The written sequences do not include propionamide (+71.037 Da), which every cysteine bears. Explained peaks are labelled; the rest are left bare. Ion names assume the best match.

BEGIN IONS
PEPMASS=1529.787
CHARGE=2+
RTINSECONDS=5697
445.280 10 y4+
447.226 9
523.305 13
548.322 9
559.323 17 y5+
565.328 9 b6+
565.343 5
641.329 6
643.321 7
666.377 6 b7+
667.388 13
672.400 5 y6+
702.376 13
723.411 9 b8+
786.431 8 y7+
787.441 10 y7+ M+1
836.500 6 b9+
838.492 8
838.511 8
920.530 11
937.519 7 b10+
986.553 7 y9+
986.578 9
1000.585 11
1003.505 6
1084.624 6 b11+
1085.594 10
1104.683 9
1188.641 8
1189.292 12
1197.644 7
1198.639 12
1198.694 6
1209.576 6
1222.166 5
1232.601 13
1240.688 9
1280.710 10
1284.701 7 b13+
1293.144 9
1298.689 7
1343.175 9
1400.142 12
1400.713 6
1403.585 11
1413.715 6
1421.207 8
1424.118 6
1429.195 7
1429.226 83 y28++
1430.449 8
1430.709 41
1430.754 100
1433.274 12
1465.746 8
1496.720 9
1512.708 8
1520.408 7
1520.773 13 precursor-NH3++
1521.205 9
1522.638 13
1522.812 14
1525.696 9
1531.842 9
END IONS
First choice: TVPPAVTGITFLSGGQSEEEASINLNAINK via the M+1 peak
How sure: unlikely
Lower-ranked matches: TVPPAVTGITFLSGGQSEEEASIN[Deamidated]LNAINK - unlikely; TVPPAVTGITFLSGGQ[Deamidated]SEEEASINLNAINK - unlikely
Observed mass: 3057.559 Da (M+1 peak)

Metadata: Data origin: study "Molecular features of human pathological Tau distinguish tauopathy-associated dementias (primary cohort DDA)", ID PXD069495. In terms of species, the sample is from Homo sapiens. Sample conditions: material: cerebral cortex; clinical group: Alzheimer disease; extract: sarkosyl-insoluble fraction. Protein digestion was performed with trypsin. Acquisition instrument: timsTOF Pro.